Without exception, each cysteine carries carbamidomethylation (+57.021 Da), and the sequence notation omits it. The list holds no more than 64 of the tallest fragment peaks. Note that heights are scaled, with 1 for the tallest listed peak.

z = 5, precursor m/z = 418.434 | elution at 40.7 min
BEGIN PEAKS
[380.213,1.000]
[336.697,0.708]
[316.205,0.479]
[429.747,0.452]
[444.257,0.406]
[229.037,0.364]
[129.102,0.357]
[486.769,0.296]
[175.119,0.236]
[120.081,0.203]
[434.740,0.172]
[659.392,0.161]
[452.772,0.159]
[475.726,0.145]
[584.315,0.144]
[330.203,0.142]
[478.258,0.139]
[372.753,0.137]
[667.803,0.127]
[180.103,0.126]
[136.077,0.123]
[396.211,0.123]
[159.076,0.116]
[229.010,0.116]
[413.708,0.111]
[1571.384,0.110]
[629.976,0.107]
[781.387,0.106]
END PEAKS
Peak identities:
175.12  y1 +R
336.70  y6(2+)
380.21  y7(2+) +S
429.75  y8(2+) +V
486.77  y9(2+) +N
659.39  b5
330.20  b5(2+)
444.26  b7(2+) +LD
478.26  y9-17(2+)
159.08  internal SA
120.08  imm(F)
Likeliest peptide: KRNFILDQTNVSAAAQRR
Posterior probability: 90%
Theoretical neutral mass: 2087.1348 Da; Explained intensity: 56%; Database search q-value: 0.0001; Precursor neutral mass: 2087.134 Da

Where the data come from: Sample origin: Homo sapiens. Digested with Lys-N. Spectra from Orbitrap Eclipse, fragmentation method HCD.